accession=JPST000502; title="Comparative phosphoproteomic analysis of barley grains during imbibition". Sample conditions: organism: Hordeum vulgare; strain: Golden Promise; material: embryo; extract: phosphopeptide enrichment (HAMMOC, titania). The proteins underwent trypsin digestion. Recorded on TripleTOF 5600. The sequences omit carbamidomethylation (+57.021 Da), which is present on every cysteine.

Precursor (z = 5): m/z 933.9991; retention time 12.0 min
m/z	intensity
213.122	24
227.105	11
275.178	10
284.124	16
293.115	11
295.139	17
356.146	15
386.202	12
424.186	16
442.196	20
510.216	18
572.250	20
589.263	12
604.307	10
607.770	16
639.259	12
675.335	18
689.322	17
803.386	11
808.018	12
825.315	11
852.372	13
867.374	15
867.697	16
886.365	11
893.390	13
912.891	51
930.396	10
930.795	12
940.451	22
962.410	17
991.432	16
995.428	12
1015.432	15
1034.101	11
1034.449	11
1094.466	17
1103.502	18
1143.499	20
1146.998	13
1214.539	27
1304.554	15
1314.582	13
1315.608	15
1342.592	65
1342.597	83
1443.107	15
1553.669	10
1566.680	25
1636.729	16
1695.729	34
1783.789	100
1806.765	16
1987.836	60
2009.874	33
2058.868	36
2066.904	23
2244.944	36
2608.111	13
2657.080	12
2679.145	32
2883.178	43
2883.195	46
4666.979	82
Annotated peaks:
EP internal: 227.105
PEG internal: 284.124
EY internal: 293.115
EPE internal: 356.146
y3-18: 386.202
PNTE internal: 442.196
b8^2: 572.250
b9^2: 607.770
PEGPEE internal: 639.259
y6: 675.335
b5: 689.322
y7: 803.386
b20^3: 808.018
b6: 852.372
y22^3: 867.374
y23^3: 886.365
y15^2: 912.891
parent-18^5: 930.396
y8: 940.451
b7: 1015.432
b26^3: 1034.101
y18^2: 1094.466
y9: 1103.502
b8: 1143.499
b19^2: 1146.998
b9: 1214.539
b22^2: 1304.554
b10: 1342.592
b12: 1553.669
y13: 1566.680
b13-18: 1636.729
y14: 1695.729
b14: 1783.789
y15-18: 1806.765
y16: 1987.836
b16: 2009.874
y17: 2058.868
b17: 2066.904
y19: 2244.944
b22: 2608.111
y23: 2657.080
b23: 2679.145
y25: 2883.178
Shortlist:
* RHEHEYYQAQPNTEPEGPEEGEAYEEGDYQYHQAAEEQK (confident)
Mods: none
Formula: C200H277N55O76
Precursor mass error: +1.9 ppm
Intensity explained: 68%
Cleavages seen: 22 of 38
Measured neutral mass: 4664.959 Da
Residues the ladder does not order: R1-E5, P11-N12, T13-E14, P15-E16, P18-E19, G27-Q30, A34-K39